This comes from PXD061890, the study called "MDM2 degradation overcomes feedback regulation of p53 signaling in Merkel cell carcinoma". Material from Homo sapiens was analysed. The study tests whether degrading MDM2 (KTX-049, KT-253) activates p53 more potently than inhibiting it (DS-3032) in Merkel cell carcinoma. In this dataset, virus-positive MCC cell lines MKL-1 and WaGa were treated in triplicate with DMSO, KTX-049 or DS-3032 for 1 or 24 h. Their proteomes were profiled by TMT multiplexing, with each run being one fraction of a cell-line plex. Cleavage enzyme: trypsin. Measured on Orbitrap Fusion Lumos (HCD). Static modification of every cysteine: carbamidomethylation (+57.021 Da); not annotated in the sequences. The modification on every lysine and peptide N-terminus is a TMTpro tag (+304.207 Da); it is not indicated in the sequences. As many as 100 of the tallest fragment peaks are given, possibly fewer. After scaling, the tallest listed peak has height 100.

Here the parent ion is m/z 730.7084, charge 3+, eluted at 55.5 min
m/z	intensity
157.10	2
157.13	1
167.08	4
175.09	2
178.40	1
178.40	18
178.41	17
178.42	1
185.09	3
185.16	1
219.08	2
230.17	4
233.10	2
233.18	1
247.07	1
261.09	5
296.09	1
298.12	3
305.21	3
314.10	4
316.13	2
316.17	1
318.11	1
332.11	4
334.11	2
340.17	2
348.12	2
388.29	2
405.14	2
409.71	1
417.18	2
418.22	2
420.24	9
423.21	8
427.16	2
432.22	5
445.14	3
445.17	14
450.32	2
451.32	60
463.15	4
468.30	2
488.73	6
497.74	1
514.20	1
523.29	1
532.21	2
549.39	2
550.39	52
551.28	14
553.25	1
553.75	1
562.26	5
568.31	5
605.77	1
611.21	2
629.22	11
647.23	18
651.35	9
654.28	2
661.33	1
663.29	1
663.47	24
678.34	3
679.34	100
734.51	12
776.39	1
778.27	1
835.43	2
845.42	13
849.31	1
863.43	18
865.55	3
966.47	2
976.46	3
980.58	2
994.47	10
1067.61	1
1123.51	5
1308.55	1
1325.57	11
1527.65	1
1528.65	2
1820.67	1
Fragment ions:
157.10 internal-PS-CO
167.08 internal-PS-H2O
185.09 internal-PS
219.08 internal-SM
233.10 internal-ME-CO
247.07 internal-DM
261.09 internal-ME
298.12 internal-PSM-H2O
305.21 intact tag
314.10 internal-ESD-H2O
316.13 internal-PSM
316.17 internal-MAL
318.11 internal-DMA
332.11 internal-ESD
334.11 internal-SDM
348.12 internal-SME
405.14 internal-SDMA
420.24 b1
445.17 internal-PSME
451.32 y1
463.15 internal-MESD
523.29 a2
532.21 internal-PSMES
550.39 y2
551.28 b2
647.23 internal-PSMESD
651.35 a3
661.33 b3-H2O
663.47 y3
679.34 b3
734.51 y4
776.39 b4
835.43 a5
845.42 b5-H2O
863.43 b5
865.55 y5
966.47 a6
976.46 b6-H2O
980.58 y6
994.47 b6
1067.61 y7
1123.51 b7
1325.57 b9
1527.65 b11
1528.65 b11 isotope
Shortlist:
1) DMQPSMESDMALVK, probability 99%
Elemental formula: C80[13C]14H158N18[15N]4O30S3
Monoisotopic mass: 2189.1027 Da
Matched intensity: 78%
Measured neutral mass: 2189.103 Da